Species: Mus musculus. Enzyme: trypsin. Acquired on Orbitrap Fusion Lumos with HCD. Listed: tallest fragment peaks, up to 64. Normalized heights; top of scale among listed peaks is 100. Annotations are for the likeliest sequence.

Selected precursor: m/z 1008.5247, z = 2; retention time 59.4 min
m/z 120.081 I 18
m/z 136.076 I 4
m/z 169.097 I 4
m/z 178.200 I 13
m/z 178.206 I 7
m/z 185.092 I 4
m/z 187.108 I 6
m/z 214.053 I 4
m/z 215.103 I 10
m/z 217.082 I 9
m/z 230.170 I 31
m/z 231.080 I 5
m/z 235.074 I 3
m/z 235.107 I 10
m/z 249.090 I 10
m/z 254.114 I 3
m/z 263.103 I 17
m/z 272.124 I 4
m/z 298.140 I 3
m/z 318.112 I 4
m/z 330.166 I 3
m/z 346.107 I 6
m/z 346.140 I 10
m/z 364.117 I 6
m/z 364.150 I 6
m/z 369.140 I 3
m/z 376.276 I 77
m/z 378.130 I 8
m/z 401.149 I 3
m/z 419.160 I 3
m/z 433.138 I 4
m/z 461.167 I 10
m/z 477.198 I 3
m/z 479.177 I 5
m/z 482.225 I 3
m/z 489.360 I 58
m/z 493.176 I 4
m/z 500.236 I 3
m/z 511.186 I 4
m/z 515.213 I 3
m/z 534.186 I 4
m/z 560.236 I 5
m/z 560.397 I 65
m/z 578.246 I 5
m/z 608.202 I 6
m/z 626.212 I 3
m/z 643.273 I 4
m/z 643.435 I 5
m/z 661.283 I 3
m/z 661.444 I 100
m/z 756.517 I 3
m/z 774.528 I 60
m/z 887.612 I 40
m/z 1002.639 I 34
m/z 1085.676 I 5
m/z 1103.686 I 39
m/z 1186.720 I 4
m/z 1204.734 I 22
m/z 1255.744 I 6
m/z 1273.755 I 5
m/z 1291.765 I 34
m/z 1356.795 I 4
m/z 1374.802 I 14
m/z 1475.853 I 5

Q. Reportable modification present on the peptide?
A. Yes - oxidation on M6 and a TMT 6/10/11-plex tag on K16.

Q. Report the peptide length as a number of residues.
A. 16 amino acid residues.

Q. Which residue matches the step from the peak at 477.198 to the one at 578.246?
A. Peak-to-peak difference 101.048; matches threonine (T), residue mass 101.048.

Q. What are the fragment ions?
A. imm. F (120.08), a2 (187.11), b2 (215.10), int(DT) (217.08), cleaved tag (230.17), int(TM[Oxidation]-H2O) (231.08), int(M[Oxidation]S) (235.07), int(DF-CO) (235.11), int(TM[Oxidation]) (249.09), int(DF) (263.10), int(TDL) (330.17), int(DTM[Oxidation]-H2O) (346.11), int(FDT-H2O) (346.14), int(DTM[Oxidation]) (364.12), int(FDT) (364.15), y1 (376.28), int(DFD) (378.13), b4 (477.20), int(DFDT) (479.18), y2 (489.36), int(FDTM[Oxidation]) (511.19), b5-H2O (560.24), y3 (560.40), b5 (578.25), y4-H2O (643.44), b6-CH4SO (661.28), y4 (661.44), y5-H2O (756.52), y5 (774.53), y6 (887.61), y7 (1002.64), y8-H2O (1085.68), y8 (1103.69), y9-H2O (1186.72), y9 (1204.73), y10-H2O (1273.76), y10 (1291.77), y11-CH4SO (1374.80), y12-CH4SO (1475.85)

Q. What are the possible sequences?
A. VDFDTM[Oxidation]STTDLLTALK[TMT6plex]
Assignment confidence: 99%

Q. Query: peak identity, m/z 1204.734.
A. m/z: 1204.734 | Ion: y9 | Description: the last 9 residues (TTDLLTALK), charge 1+

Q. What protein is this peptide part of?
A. UDP-glucuronosyltransferase (Ugt2b1, Q8R084), residues 416 to 431.